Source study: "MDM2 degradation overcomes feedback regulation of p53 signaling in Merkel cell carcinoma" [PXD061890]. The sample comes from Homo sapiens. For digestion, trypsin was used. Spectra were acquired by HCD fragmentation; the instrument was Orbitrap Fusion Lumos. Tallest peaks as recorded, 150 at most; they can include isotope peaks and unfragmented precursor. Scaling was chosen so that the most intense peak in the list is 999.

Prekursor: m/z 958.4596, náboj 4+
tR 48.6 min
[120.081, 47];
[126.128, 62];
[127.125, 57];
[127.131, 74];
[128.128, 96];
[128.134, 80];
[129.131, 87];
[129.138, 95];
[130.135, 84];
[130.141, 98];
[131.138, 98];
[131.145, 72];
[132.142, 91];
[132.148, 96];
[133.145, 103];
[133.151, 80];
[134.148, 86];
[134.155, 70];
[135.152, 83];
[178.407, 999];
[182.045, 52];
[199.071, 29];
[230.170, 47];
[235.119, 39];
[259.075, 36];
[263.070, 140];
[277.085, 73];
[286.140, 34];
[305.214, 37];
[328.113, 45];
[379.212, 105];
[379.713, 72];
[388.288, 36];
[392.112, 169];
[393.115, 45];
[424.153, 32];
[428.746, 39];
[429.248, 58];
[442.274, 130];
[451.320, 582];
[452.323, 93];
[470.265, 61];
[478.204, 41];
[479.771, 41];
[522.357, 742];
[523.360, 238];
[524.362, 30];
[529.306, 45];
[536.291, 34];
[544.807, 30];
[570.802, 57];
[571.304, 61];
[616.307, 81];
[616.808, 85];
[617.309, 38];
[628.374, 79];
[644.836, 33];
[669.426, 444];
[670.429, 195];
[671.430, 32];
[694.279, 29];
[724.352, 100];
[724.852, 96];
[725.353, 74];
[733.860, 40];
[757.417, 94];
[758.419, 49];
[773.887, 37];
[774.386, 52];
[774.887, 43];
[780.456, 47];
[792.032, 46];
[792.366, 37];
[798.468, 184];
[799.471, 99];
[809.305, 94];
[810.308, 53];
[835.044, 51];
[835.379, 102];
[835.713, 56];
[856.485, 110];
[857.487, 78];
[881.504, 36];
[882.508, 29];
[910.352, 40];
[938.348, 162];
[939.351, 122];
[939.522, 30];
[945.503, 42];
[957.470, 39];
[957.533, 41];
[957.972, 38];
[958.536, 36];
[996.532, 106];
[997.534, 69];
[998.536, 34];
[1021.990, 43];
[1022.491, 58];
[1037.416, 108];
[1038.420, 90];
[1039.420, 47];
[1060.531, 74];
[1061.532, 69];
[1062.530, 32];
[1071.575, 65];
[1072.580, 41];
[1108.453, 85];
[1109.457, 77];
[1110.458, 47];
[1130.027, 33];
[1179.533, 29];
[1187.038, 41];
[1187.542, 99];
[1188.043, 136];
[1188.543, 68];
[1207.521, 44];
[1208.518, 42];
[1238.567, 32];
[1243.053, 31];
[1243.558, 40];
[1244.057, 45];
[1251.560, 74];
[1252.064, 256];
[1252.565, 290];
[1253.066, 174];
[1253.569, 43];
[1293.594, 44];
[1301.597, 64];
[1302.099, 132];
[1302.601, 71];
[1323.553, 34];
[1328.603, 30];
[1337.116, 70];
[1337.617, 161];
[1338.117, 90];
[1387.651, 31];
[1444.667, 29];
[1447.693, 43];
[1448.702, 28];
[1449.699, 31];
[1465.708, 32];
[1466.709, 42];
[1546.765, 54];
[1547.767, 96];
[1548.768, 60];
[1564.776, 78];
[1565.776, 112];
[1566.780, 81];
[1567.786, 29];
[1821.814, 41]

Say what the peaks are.
451.320 = y1 +K(tmtpro), 522.357 = y2 +A, 669.426 = y3 +F, 798.468 = y4 +E, 945.503 = y5 +M(ox), 1060.531 = y6 +D, 442.274 = b1 +(tmtpro)-H, 529.306 = b2 +S, 628.374 = b3 +V, 757.417 = b4 +E, 379.212 = b4++, 856.485 = b5 +V, 428.746 = b5++, 1071.575 = b7 +TN, 536.291 = b7++, 616.307 = b8++ +C(cam), 1465.708 = b10 +FS, 1564.776 = b11 +V, 1187.038 = b18++, 1251.560 = b19++ +E, 780.456 = y4-H2O, 881.504 = y5-CH4SO, 996.532 = y6-CH4SO, 939.522 = b6-H2O, 470.265 = b6-H2O++, 1447.693 = b10-H2O, 724.352 = b10-H2O++, 1546.765 = b11-H2O, 773.887 = b11-H2O++, 1243.053 = b19-NH3++, 235.119 = PH internal, 259.075 = M(ox)E-H2O internal, 263.070 = DM(ox) internal, 277.085 = M(ox)E internal, 286.140 = AVD internal, 392.112 = DM(ox)E internal, 424.153 = M(ox)EF internal, 478.204 = PHNE internal, 694.279 = PHNESE internal, 120.081 = Imm-F, 305.214 = whole tag, 126.128 = tag reporter, 127.125 = tag reporter, 127.131 = tag reporter, 128.128 = tag reporter, 128.134 = tag reporter, 129.131 = tag reporter, 129.138 = tag reporter, 130.135 = tag reporter, 130.141 = tag reporter, 131.138 = tag reporter, 131.145 = tag reporter, 132.142 = tag reporter, 132.148 = tag reporter, 133.145 = tag reporter, 133.151 = tag reporter, 134.148 = tag reporter, 134.155 = tag reporter, 135.152 = tag reporter, 379.713 = b4++ 13C, 393.115 = DM(ox)E internal 13C, 452.323 = y1 13C, 523.360 = y2 13C, 524.362 = y2 13C2, 616.808 = b8++ 13C, 617.309 = b8++ 13C2, 670.429 = y3 13C, 671.430 = y3 13C2, 724.852 = b10-H2O++ 13C, 725.353 = b10-H2O++ 13C2, 758.419 = b4 13C, 774.386 = b11-H2O++ 13C, 774.887 = b11-H2O++ 13C2, 799.471 = y4 13C, 857.487 = b5 13C, 882.508 = y5-CH4SO 13C, 997.534 = y6-CH4SO 13C, 998.536 = y6-CH4SO 13C2, 1061.532 = y6 13C, 1062.530 = y6 13C2, 1072.580 = b7 13C, 1187.542 = b18++ 13C, 1188.043 = b18++ 13C2, 1188.543 = b18++ 13C3, 1243.558 = b19-NH3++ 13C, 1244.057 = b19-NH3++ 13C2, 1448.702 = b10-H2O 13C, 1449.699 = b10-H2O 13C2, 1466.709 = b10 13C, 1547.767 = b11-H2O 13C, 1548.768 = b11-H2O 13C2, 1565.776 = b11 13C, 1566.780 = b11 13C2, 1567.786 = b11 13C3

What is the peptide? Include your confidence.
(tmtpro)-HSVEVTNC(cam)FSVPHNESEDEVAVDM(ox)EFAK(tmtpro), probability 0.99

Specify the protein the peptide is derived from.
Eukaryotic translation initiation factor 3 subunit F (EIF3F, O00303), residues 127 to 154.